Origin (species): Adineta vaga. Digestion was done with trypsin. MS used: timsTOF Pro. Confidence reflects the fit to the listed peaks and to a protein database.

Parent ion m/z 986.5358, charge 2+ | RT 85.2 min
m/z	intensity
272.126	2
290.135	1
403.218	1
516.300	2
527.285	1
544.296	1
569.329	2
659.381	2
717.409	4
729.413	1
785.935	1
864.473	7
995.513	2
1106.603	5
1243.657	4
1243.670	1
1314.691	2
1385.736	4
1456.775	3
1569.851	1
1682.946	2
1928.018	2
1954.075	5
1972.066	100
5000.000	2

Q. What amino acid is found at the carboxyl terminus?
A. R, arginine.

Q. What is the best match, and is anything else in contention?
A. TSTILAAAHELFGPQLFR
Match probability: 99%

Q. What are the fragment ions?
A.
1972.066: precursor
864.473: y7
1106.603: y9
1385.736: y12
717.409: y6
1243.657: y10
1456.775: y13
995.513: b10
1682.946: y15
1314.691: y11
569.329: b6-H2O
516.300: b5
272.126: b3-H2O
729.413: b8
290.135: b3
1569.851: y14
403.218: b4